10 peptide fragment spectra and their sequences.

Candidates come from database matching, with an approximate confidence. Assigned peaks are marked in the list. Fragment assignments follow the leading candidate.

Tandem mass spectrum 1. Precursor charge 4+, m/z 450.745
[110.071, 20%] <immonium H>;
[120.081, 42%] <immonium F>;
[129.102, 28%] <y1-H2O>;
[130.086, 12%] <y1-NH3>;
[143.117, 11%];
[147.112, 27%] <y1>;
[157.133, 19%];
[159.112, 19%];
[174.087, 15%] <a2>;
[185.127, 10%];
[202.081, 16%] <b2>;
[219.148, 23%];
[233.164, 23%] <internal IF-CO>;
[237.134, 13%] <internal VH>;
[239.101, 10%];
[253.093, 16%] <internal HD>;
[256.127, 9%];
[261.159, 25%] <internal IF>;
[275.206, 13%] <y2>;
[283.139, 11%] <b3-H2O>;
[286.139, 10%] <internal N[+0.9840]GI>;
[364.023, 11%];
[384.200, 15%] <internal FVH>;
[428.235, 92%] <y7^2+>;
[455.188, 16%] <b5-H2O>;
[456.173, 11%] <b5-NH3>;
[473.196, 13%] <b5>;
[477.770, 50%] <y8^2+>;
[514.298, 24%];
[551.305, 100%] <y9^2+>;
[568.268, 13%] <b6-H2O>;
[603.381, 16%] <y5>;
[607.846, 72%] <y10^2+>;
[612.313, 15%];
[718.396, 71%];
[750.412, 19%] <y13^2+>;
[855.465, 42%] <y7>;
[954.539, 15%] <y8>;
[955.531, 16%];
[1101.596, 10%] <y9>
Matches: {"NSVN[+0.9840]GIIFVHDLTNKK": "99%"}
Calculated monoisotopic mass: 1798.9577 Da | Bond coverage: 10 of 15 | Observed mass: 1798.951 Da

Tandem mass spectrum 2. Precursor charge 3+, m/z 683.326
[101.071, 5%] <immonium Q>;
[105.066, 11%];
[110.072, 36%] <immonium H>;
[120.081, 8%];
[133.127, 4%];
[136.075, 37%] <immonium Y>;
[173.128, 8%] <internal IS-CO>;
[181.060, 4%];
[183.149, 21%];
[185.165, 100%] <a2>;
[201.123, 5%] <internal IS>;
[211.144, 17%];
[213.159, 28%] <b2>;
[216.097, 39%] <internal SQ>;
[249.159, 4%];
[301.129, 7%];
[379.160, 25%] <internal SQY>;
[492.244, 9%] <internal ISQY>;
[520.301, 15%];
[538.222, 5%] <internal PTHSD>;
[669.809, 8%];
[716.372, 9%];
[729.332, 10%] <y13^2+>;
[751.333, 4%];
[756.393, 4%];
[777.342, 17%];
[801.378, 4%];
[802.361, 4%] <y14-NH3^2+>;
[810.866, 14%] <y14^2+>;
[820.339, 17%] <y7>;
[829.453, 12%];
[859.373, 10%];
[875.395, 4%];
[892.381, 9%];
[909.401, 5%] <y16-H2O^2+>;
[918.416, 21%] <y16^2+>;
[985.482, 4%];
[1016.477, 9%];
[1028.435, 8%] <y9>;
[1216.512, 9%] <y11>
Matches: {"VISQYLQSTHAPTHSDYT": "90%"}
Calculated monoisotopic mass: 2046.9647 Da | Bond coverage: 6 of 17 | Observed mass: 2046.956 Da

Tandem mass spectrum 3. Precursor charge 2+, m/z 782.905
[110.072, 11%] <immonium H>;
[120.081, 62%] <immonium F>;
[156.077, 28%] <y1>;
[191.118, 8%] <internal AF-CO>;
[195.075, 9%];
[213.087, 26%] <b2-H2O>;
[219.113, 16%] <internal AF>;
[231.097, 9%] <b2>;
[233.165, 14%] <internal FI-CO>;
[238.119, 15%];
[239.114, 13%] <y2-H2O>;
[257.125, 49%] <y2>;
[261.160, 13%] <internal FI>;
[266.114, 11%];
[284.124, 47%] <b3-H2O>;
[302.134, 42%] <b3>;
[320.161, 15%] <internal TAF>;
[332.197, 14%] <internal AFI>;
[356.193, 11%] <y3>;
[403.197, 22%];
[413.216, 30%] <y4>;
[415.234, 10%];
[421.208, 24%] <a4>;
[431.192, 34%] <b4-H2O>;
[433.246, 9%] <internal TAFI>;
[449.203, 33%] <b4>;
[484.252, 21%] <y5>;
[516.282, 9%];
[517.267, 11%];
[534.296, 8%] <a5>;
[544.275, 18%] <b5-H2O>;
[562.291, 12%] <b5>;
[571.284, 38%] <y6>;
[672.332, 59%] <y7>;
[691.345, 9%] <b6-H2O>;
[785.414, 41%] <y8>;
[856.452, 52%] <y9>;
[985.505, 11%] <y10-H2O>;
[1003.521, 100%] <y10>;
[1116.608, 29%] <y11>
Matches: {"ETAFIFAITSAGVTH": "99%"}
Calculated monoisotopic mass: 1563.7933 Da | Bond coverage: 13 of 14 | Observed mass: 1563.795 Da

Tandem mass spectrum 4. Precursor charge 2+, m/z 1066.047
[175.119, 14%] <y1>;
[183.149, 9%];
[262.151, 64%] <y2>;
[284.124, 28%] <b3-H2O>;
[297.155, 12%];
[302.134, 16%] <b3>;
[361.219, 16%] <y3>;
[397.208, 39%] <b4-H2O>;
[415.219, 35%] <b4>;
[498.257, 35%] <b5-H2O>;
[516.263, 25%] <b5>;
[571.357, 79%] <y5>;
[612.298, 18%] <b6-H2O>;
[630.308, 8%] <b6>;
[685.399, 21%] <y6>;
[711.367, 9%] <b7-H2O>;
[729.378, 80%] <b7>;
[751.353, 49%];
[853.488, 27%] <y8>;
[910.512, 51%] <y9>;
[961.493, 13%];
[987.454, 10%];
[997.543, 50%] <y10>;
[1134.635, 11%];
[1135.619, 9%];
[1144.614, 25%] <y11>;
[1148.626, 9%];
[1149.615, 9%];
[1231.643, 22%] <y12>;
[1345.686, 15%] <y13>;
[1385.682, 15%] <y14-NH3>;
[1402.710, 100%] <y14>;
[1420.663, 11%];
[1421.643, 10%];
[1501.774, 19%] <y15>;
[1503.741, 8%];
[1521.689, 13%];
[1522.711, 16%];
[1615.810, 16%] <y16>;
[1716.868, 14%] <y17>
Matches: {"[+42.0106]-ATSLTNVGNSFSGPANPLVSR": "99%"}
Calculated monoisotopic mass: 2130.0705 Da | Bond coverage: 16 of 20 | Observed mass: 2130.079 Da

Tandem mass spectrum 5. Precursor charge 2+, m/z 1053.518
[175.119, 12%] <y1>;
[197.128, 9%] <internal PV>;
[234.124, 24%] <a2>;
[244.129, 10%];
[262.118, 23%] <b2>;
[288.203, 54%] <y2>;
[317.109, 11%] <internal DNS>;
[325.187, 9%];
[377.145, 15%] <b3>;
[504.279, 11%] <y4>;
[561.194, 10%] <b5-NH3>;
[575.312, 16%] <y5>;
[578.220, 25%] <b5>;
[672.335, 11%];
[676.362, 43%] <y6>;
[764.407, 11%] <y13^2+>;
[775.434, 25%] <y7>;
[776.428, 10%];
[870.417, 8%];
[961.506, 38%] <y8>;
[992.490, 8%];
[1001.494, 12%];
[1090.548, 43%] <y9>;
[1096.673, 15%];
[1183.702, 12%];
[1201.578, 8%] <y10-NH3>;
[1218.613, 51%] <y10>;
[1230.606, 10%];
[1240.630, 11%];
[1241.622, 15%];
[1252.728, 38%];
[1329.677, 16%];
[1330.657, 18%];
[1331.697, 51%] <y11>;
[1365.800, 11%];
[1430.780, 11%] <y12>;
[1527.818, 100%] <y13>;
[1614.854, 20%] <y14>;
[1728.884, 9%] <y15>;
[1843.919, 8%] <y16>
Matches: {"NFDNSPVLQEWVTATDIR picked at isotope +1": "90%"}
Calculated monoisotopic mass: 2104.0225 Da | Bond coverage: 15 of 17 | Observed mass: 2105.021 Da (M+1 peak)

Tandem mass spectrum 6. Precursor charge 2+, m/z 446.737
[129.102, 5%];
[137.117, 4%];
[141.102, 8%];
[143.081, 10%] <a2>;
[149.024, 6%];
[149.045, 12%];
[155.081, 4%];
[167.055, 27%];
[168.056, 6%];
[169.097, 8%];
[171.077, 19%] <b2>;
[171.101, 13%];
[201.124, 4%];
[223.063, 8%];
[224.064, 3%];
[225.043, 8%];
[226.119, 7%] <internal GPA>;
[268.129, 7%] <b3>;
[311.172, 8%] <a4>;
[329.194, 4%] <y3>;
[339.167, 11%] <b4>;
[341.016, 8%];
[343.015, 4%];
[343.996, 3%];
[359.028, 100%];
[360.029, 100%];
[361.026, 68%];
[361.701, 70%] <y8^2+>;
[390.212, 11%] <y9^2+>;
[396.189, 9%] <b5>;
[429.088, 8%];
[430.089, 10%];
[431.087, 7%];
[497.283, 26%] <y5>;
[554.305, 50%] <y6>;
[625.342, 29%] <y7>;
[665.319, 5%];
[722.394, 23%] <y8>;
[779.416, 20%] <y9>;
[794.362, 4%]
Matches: {"[+42.0106]-AGPAGPAGPR": "99%"}
Calculated monoisotopic mass: 891.4563 Da | Bond coverage: 6 of 9 | Observed mass: 891.459 Da

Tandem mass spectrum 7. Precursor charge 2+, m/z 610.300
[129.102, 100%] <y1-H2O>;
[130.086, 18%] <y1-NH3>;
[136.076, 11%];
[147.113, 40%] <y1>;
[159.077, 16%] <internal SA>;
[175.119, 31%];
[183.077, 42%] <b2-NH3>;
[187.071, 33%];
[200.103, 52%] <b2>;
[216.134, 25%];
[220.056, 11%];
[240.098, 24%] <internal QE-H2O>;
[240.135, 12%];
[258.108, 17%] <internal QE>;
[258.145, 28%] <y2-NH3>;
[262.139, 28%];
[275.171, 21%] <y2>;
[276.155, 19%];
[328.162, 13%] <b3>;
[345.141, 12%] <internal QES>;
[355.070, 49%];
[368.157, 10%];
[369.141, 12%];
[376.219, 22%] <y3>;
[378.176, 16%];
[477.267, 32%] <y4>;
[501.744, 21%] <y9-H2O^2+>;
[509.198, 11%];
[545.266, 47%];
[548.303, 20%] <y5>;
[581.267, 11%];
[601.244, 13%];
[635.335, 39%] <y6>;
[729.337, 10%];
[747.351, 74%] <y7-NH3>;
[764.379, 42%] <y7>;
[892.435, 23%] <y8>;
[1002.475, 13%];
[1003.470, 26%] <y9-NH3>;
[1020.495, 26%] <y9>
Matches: {"AQQQESATTQK": "99%"}
Calculated monoisotopic mass: 1218.5840 Da | Bond coverage: 9 of 10 | Observed mass: 1218.585 Da

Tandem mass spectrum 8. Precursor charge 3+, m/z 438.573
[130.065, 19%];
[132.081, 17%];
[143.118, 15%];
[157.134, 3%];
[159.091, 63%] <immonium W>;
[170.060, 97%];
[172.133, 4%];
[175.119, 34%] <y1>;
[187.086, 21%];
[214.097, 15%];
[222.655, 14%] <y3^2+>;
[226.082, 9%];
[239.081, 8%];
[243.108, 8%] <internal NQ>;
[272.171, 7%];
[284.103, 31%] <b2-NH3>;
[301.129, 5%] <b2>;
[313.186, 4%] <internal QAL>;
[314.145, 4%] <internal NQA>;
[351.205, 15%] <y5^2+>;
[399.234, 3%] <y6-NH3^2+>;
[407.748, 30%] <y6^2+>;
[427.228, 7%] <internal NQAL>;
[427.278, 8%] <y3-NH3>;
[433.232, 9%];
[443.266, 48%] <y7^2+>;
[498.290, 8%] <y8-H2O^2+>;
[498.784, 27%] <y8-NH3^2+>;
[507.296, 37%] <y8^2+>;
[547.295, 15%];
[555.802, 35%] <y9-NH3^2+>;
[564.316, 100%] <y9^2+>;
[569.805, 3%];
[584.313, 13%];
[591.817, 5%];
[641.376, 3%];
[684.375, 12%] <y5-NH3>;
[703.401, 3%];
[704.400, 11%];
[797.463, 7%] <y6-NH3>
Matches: {"WNQALQELRR": "99%"}
Calculated monoisotopic mass: 1312.7000 Da | Bond coverage: 7 of 9 | Observed mass: 1312.697 Da

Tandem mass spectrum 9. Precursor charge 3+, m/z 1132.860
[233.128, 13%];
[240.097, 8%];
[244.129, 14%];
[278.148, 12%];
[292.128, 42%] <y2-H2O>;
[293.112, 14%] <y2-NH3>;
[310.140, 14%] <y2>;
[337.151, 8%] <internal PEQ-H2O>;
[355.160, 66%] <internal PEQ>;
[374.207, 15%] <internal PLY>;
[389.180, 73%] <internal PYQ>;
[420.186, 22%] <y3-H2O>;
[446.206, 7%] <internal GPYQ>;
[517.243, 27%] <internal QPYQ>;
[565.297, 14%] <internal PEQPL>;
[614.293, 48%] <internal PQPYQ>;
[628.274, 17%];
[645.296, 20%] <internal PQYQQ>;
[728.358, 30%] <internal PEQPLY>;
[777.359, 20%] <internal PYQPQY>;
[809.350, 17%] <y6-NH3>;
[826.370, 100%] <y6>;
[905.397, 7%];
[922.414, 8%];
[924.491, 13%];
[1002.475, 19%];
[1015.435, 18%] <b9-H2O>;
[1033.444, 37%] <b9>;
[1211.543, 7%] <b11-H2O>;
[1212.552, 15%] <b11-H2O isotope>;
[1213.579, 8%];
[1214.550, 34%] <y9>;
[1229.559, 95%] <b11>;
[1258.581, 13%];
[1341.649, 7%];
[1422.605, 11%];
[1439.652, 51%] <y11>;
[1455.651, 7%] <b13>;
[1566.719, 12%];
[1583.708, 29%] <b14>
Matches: {"FGYGYGPYQPVPEQPLYPQPYQPQYQQY picked at isotope +1": "90%"}
Calculated monoisotopic mass: 3394.5611 Da | Bond coverage: 8 of 27 | Observed mass: 3395.558 Da (M+1 peak)

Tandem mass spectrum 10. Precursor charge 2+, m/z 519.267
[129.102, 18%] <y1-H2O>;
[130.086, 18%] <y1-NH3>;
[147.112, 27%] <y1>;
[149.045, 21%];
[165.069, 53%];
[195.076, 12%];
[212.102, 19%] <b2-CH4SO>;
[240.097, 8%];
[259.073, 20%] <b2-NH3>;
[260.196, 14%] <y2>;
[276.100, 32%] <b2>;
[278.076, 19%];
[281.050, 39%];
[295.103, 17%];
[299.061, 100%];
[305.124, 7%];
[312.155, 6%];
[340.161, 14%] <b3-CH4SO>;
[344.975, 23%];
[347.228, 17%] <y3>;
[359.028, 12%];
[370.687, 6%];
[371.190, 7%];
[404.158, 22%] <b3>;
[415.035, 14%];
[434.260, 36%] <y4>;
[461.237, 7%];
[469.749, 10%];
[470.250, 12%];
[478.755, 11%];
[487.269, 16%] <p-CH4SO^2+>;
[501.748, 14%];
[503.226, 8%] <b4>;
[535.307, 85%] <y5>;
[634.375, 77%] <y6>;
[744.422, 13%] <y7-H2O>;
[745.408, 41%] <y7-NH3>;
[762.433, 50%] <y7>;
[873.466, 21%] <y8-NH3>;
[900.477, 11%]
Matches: {"M[+15.9949]QQVTSSLK": "99%"}
Calculated monoisotopic mass: 1036.5223 Da | Bond coverage: 7 of 8 | Observed mass: 1036.519 Da

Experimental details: Origin (species): Homo sapiens. The fragments were produced by HCD.